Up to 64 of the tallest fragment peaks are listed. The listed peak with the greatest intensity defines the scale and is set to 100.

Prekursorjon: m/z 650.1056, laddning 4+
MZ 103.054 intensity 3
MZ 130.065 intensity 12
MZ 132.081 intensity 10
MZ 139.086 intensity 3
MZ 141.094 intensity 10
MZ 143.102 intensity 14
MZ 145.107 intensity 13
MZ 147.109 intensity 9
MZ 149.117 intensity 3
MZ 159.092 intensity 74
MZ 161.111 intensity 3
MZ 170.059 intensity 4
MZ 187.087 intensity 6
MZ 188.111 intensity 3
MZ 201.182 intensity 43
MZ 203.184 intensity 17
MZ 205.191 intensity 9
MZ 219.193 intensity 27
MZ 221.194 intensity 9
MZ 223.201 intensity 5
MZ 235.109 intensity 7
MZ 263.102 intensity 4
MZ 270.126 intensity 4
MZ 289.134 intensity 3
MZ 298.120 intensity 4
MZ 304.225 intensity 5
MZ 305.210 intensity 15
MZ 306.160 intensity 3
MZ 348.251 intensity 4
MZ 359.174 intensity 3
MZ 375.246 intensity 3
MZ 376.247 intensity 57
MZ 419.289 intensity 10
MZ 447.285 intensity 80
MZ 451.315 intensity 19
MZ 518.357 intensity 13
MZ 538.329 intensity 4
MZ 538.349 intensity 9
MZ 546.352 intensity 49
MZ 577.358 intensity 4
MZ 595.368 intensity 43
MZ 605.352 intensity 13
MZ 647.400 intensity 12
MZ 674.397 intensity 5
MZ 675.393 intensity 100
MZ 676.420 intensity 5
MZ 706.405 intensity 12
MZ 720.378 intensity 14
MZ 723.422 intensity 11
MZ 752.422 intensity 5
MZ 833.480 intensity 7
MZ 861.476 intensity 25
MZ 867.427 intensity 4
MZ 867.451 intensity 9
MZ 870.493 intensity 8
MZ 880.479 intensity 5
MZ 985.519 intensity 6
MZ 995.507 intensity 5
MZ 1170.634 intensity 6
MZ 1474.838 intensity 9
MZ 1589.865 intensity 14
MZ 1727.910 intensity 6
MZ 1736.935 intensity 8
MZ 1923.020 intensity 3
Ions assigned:
m/z 451.315: y1 +K[+304.2054]
m/z 538.349: y2 +S
m/z 595.368: y3 +G
m/z 723.422: y4 +Q
m/z 870.493: y5 +F
m/z 985.519: y6 +D
m/z 1474.838: y8 +GK[+304.2054]
m/z 1589.865: y9 +D
m/z 1736.935: y10 +F
m/z 1923.020: y11 +W
m/z 376.247: b1 +[+304.2054]-A
m/z 447.285: b2 +A
m/z 546.352: b3 +V
m/z 675.393: b4 +E
m/z 861.476: b5 +W
m/z 1727.910: b10
m/z 577.358: y3-18
m/z 706.405: y4-17
m/z 348.251: a1
m/z 419.289: a2
m/z 518.357: a3
m/z 647.400: a4
m/z 833.480: a5
m/z 263.102: internal FD
m/z 605.352: internal DGK[+304.2054]
m/z 720.378: internal DGK[+304.2054]D
m/z 752.422: internal FDGK[+304.2054]
m/z 159.092: immonium W
m/z 305.210: cleaved tag
Rank 1: [+304.2054]-AAVEWFDGK[+304.2054]DFQGSK[+304.2054]
Posterior probability: 99%
Competing matches: none close
PTMs: an iTRAQ 8-plex tag on the N-terminus, an iTRAQ 8-plex tag on K9 and an iTRAQ 8-plex tag on K15; Precursor error: -4.6 ppm; Cleavages seen: 13 of 14; Protein: RNA-binding protein EWS (Ewsr1, Q61545); Order not shown by the fragments: G8-K9

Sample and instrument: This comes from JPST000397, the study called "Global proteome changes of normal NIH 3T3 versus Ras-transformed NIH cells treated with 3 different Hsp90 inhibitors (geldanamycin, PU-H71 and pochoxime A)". The sample comes from Mus musculus. The sample: material: cultured fibroblast cells; time: 24 h treatment; medium: DMEM with 10% fetal bovine serum; mixed in run: normal NIH-3T3 and Ras-transformed NIH-3T3 cells treated with vehicle (DMSO), geldanamycin, PU-H71 or pochoxime A. The proteins underwent trypsin digestion. Spectra from TripleTOF 5600.